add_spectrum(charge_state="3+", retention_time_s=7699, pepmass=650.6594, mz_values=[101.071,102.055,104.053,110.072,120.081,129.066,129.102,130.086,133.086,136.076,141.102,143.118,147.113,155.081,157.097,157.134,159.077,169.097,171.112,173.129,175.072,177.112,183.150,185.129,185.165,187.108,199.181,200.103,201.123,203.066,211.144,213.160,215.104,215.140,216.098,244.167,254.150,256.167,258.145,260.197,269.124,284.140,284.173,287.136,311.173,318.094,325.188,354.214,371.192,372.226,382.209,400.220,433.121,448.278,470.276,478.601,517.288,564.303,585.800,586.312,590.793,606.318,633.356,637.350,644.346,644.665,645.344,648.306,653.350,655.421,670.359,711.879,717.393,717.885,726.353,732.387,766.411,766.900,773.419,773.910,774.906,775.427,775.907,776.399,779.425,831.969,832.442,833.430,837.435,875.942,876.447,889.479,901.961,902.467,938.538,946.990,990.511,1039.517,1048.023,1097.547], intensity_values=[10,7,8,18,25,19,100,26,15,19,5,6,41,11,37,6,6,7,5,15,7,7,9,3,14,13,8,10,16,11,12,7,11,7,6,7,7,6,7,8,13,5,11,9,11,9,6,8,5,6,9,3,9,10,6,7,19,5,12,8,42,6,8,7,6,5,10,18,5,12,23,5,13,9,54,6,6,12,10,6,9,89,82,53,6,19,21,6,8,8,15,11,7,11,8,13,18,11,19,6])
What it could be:
* AGASIVGVN[+0.9840]C[+57.0215]RFGPDTSLK: 0.90
Calculated mass: 1948.9677 Da | Error: -5.8 ppm | Share of listed intensity explained: 32% | Source protein: S-methylmethionine--homocysteine S-methyltransferase BHMT2 (BHMT2, Q9H2M3) | Position in protein: 199-217 | Observed mass: 1948.956 Da
Fragment ions: 101.07 -> a2; 120.08 -> Imm-F; 129.07 -> b2; 129.10 -> y1-H2O; 130.09 -> y1-NH3; 147.11 -> y1; 200.10 -> b3; 216.10 -> internal GAS; 256.17 -> internal VGV; 260.20 -> y2; 269.12 -> b4-H2O; 287.14 -> b4; 371.19 -> internal VGVN[+0.9840]; 372.23 -> a5; 382.21 -> b5-H2O; 400.22 -> b5; 448.28 -> y4; 590.79 -> y10²⁺; 644.67 -> precursor-H2O³⁺; 648.31 -> y11²⁺; 726.35 -> y13²⁺; 875.94 -> y16²⁺; 876.45 -> y16²⁺ isotope

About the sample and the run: Taxonomy: Homo sapiens. Experimental condition: method: Q Exactive, LC-MS/MS. Peptides were generated by digestion with trypsin. Dissociation method: HCD.